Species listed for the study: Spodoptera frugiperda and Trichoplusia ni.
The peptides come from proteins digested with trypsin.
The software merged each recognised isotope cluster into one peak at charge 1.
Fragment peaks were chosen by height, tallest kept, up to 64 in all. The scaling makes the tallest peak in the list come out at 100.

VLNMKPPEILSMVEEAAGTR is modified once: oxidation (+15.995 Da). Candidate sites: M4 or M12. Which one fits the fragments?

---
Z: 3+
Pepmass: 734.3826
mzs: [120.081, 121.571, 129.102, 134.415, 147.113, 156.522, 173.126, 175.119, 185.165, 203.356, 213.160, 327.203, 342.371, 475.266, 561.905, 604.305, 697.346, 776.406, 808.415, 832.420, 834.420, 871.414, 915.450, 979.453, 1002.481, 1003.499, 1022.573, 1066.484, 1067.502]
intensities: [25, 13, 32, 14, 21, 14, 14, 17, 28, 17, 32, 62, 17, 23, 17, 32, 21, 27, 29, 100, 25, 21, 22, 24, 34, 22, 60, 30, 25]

There is a fit between y9 at 979.453, b9 at 1022.573 and y10 at 1066.484 and M12, and none between y9 at 979.453, b9 at 1022.573 and y10 at 1066.484 and M4. It is on M12, making the peptide VLNMKPPEILSM[Oxidation]VEEAAGTR.

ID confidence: near certain, 99%
Matched peaks: y1 at 175.12; a2 at 185.17; b2 at 213.16; b3 at 327.20; y5 at 475.27; y6 at 604.31; y8 at 832.42; y9-CH4SO at 915.45; y9 at 979.45; y10-CH4SO at 1002.48; b9 at 1022.57; y10 at 1066.48